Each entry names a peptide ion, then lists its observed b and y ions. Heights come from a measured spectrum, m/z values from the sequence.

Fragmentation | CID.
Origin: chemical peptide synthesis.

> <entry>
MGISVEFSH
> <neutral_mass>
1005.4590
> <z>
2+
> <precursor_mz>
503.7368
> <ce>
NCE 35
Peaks
Masse 156.077 Int. 4 "y1"
Masse 189.069 Int. 14 "b2"
Masse 243.109 Int. 4 "y2"
Masse 302.153 Int. 25 "b3"
Masse 353.164 Int. 3 "y6++"
Masse 389.185 Int. 8 "b4"
Masse 390.177 Int. 13 "y3"
Masse 409.706 Int. 15 "y7++"
Masse 438.217 Int. 2 "y8++"
Masse 488.254 Int. 10 "b5"
Masse 519.220 Int. 32 "y4"
Masse 617.296 Int. 3 "b6"
Masse 618.288 Int. 31 "y5"
Masse 705.320 Int. 100 "y6"
Masse 764.365 Int. 1 "b7"
Masse 818.404 Int. 13 "y7"
Masse 851.397 Int. 2 "b8"
Masse 875.426 Int. 29 "y8"

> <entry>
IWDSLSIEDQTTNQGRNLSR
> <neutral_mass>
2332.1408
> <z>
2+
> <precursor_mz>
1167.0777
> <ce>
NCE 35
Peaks
Masse 375.235 Int. 2 "y3"
Masse 415.198 Int. 2 "b3"
Masse 489.278 Int. 4 "y4"
Masse 502.230 Int. 1 "b4"
Masse 573.802 Int. 1 "y10++"
Masse 615.314 Int. 3 "b5"
Masse 637.832 Int. 41 "y11++"
Masse 645.379 Int. 1 "y5"
Masse 695.345 Int. 7 "y12++"
Masse 702.346 Int. 4 "b6"
Masse 759.866 Int. 2 "y13++"
Masse 815.430 Int. 10 "b7"
Masse 816.408 Int. 6 "y14++"
Masse 830.459 Int. 2 "y7"
Masse 859.924 Int. 2 "y15++"
Masse 916.466 Int. 2 "y16++"
Masse 922.942 Int. 3 "b16++"
Masse 944.472 Int. 6 "b8"
Masse 959.982 Int. 100 "y17++"
Masse 979.964 Int. 4 "b17++"
Masse 1017.496 Int. 7 "y18++"
Masse 1036.506 Int. 8 "b18++"
Masse 1045.550 Int. 4 "y9"
Masse 1059.499 Int. 8 "b9"
Masse 1080.022 Int. 2 "b19++"
Masse 1110.536 Int. 5 "y19++"
Masse 1146.597 Int. 3 "y10"
Masse 1274.656 Int. 38 "y11"
Masse 1389.653 Int. 2 "b12"
Masse 1503.696 Int. 1 "b13"
Masse 1518.725 Int. 3 "y13"
Masse 1631.810 Int. 3 "y14"
Masse 1844.877 Int. 1 "b16"

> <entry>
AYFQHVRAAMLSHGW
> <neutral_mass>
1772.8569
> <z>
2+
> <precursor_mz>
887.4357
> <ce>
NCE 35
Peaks
Masse 399.178 Int. 12 "y3"
Masse 451.735 Int. 1 "b7++"
Masse 486.210 Int. 16 "y4"
Masse 487.254 Int. 3 "b8++"
Masse 510.235 Int. 1 "b4"
Masse 522.772 Int. 7 "b9++"
Masse 588.293 Int. 6 "b10++"
Masse 599.294 Int. 9 "y5"
Masse 632.822 Int. 4 "y11++"
Masse 644.835 Int. 7 "b11++"
Masse 647.294 Int. 5 "b5"
Masse 688.351 Int. 8 "b12++"
Masse 696.851 Int. 3 "y12++"
Masse 730.334 Int. 14 "y6"
Masse 746.362 Int. 21 "b6"
Masse 756.880 Int. 26 "b13++"
Masse 770.385 Int. 24 "y13++"
Masse 785.391 Int. 100 "b14++"
Masse 801.371 Int. 13 "y7"
Masse 851.917 Int. 8 "y14++"
Masse 872.408 Int. 16 "y8"
Masse 902.463 Int. 7 "b7"
Masse 973.500 Int. 7 "b8"
Masse 1028.509 Int. 25 "y9"
Masse 1044.537 Int. 24 "b9"
Masse 1127.578 Int. 15 "y10"
Masse 1175.578 Int. 27 "b10"
Masse 1264.637 Int. 10 "y11"
Masse 1288.662 Int. 61 "b11"
Masse 1375.694 Int. 28 "b12"
Masse 1392.695 Int. 2 "y12"
Masse 1512.753 Int. 2 "b13"

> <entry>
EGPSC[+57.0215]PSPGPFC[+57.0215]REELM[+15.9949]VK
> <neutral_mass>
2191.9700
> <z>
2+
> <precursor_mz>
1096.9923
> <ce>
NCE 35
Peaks
Masse 393.217 Int. 6 "y3"
Masse 506.301 Int. 11 "y4"
Masse 531.187 Int. 5 "b5"
Masse 635.343 Int. 8 "y5"
Masse 715.272 Int. 6 "b7"
Masse 739.860 Int. 11 "y12++"
Masse 764.386 Int. 2 "y6"
Masse 779.824 Int. 2 "b14++"
Masse 812.324 Int. 2 "b8"
Masse 831.903 Int. 26 "y14++"
Masse 844.346 Int. 3 "b15++"
Masse 869.346 Int. 3 "b9"
Masse 900.888 Int. 8 "b16++"
Masse 911.918 Int. 18 "y15++"
Masse 920.487 Int. 8 "y7"
Masse 955.434 Int. 5 "y16++"
Masse 966.399 Int. 6 "b10"
Masse 974.405 Int. 23 "b17++"
Masse 1003.960 Int. 33 "y17++"
Masse 1023.940 Int. 38 "b18++"
Masse 1032.471 Int. 100 "y18++"
Masse 1080.518 Int. 35 "y8"
Masse 1324.639 Int. 5 "y10"
Masse 1381.660 Int. 3 "y11"
Masse 1429.599 Int. 3 "b13"
Masse 1478.713 Int. 30 "y12"
Masse 1558.641 Int. 9 "b14"
Masse 1565.745 Int. 3 "y13"
Masse 1662.798 Int. 21 "y14"
Masse 1687.684 Int. 14 "b15"
Masse 1800.768 Int. 9 "b16"

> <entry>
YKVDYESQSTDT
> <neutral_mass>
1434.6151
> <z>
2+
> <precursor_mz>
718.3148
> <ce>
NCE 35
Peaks
Masse 292.166 Int. 22 "b2"
Masse 391.234 Int. 11 "b3"
Masse 423.172 Int. 1 "y4"
Masse 443.203 Int. 2 "b7++"
Masse 506.261 Int. 35 "b4"
Masse 507.232 Int. 12 "b8++"
Masse 551.231 Int. 22 "y5"
Masse 601.272 Int. 5 "b10++"
Masse 636.783 Int. 9 "y11++"
Masse 638.263 Int. 64 "y6"
Masse 658.786 Int. 4 "b11++"
Masse 669.324 Int. 56 "b5"
Masse 767.305 Int. 38 "y7"
Masse 798.367 Int. 100 "b6"
Masse 885.399 Int. 56 "b7"
Masse 930.369 Int. 32 "y8"
Masse 1013.457 Int. 1 "b8"
Masse 1045.396 Int. 13 "y9"
Masse 1100.490 Int. 4 "b9"
Masse 1144.464 Int. 36 "y10"
Masse 1201.537 Int. 3 "b10"
Masse 1272.559 Int. 8 "y11"

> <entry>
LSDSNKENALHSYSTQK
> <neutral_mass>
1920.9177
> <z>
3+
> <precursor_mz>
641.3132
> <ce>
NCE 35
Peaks
Masse 201.123 Int. 5 "b2"
Masse 275.171 Int. 3 "y2"
Masse 316.150 Int. 3 "b3"
Masse 376.219 Int. 3 "y3"
Masse 403.182 Int. 4 "b4"
Masse 425.706 Int. 67 "y7++"
Masse 463.251 Int. 14 "y4"
Masse 480.225 Int. 7 "b9++"
Masse 482.248 Int. 14 "y8++"
Masse 517.225 Int. 4 "b5"
Masse 517.767 Int. 11 "y9++"
Masse 536.767 Int. 30 "b10++"
Masse 574.788 Int. 60 "y10++"
Masse 605.297 Int. 53 "b11++"
Masse 626.314 Int. 38 "y5"
Masse 645.320 Int. 1 "b6"
Masse 648.813 Int. 4 "b12++"
Masse 703.357 Int. 18 "y12++"
Masse 713.346 Int. 100 "y6"
Masse 730.344 Int. 12 "b13++"
Masse 760.379 Int. 19 "y13++"
Masse 773.860 Int. 4 "b14++"
Masse 774.363 Int. 16 "b7"
Masse 803.895 Int. 48 "y14++"
Masse 824.384 Int. 10 "b15++"
Masse 850.405 Int. 74 "y7"
Masse 861.408 Int. 97 "y15++"
Masse 888.406 Int. 52 "b8"
Masse 904.924 Int. 63 "y16++"
Masse 959.443 Int. 27 "b9"
Masse 963.489 Int. 7 "y8"
Masse 1034.526 Int. 3 "y9"
Masse 1072.527 Int. 37 "b10"
Masse 1148.569 Int. 3 "y10"
Masse 1209.586 Int. 3 "b11"
Masse 1277.612 Int. 3 "y11"